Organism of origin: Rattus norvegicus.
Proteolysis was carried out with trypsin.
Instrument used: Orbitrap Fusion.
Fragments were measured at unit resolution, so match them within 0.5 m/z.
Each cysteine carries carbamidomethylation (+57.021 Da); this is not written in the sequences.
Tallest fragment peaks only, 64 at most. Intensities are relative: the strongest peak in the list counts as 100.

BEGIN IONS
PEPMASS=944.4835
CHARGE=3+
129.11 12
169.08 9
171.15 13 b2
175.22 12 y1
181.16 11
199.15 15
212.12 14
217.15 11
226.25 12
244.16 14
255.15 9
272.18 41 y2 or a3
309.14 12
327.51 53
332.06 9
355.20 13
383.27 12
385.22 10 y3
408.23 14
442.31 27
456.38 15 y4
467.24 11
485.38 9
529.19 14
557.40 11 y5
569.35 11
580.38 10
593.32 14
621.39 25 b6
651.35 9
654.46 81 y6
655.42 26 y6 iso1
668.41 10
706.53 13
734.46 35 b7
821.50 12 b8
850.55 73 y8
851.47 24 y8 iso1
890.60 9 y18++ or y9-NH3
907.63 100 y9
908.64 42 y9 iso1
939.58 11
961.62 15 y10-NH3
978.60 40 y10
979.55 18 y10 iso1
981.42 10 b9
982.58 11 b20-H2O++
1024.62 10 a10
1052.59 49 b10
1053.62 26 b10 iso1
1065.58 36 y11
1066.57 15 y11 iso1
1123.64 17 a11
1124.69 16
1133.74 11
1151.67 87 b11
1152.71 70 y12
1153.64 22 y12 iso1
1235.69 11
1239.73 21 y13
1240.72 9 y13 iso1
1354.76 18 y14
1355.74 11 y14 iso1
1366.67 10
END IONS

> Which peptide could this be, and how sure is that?
IGELAHLSCAVPTQDSSSAGPVPTAIPR
Match confidence: 0.99

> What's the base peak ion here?
mz=907.63; ion=y9; description=the last 9 residues (GPVPTAIPR), charge 1+

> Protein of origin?
RING-type E3 ubiquitin transferase (Sh3rf3, M0R6D9), residues 416 to 443.

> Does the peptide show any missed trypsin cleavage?
Missed cleavages: none.